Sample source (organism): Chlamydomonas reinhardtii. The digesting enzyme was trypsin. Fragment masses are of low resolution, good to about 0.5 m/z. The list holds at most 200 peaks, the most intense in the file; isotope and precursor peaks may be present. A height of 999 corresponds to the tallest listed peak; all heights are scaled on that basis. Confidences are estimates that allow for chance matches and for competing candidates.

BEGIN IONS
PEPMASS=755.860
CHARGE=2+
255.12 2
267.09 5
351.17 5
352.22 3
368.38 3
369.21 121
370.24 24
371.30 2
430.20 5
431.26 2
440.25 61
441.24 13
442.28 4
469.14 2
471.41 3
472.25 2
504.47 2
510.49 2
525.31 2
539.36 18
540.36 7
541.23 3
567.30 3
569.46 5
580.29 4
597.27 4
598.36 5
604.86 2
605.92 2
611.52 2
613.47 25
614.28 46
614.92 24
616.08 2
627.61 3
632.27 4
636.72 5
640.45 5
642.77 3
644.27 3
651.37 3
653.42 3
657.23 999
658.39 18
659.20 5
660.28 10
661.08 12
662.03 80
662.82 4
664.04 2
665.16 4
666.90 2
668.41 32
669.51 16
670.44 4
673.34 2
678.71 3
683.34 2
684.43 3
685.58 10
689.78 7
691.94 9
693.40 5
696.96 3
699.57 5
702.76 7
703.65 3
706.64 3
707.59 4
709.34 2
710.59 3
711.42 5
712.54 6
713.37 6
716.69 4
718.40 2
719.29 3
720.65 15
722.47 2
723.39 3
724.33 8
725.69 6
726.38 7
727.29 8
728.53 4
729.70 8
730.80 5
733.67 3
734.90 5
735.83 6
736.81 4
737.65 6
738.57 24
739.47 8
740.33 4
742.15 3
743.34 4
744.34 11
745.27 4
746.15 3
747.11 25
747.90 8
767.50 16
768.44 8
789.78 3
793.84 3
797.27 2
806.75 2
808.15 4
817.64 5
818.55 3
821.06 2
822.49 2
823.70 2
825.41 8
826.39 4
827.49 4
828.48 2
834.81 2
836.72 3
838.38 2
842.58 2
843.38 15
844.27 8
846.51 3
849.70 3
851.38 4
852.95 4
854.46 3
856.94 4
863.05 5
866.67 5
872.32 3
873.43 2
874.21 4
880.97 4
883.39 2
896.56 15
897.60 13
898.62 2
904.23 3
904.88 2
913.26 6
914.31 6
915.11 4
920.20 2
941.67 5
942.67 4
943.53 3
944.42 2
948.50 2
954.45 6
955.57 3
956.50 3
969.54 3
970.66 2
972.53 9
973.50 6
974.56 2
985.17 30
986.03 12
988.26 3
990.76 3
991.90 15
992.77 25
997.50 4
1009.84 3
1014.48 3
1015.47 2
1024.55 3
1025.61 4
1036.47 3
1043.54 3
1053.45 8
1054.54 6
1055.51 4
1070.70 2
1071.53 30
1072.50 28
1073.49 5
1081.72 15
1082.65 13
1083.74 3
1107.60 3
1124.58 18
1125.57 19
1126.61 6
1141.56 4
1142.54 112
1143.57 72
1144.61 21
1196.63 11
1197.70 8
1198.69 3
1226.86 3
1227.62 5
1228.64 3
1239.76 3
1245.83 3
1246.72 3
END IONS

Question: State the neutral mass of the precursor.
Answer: 1509.705 Da, from (m/z − 1.00728) × 2.

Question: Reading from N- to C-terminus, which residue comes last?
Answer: Arginine (R).

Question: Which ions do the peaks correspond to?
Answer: y(3) = 369.21, y(4) = 440.25, y(6) = 668.41, b(11) = 1071.53, b(12) = 1142.54, precursor-H2O 2+ = 747.11, y(3) isotope = 370.24, y(4) isotope = 441.24, y(6) isotope = 669.51, b(12) isotope = 1143.57

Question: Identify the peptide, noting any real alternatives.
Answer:
1) GAGEDGQEVEVAPPR | very strong, 99%

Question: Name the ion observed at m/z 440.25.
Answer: What appears at m/z 440.25 is y(4), namely the last 4 residues (APPR), charge 1+.

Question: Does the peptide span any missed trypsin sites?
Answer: No missed sites.

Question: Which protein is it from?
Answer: Uncharacterized protein (CHLRE_07g356900v5, A0A2K3DLN9), residues 900 to 914.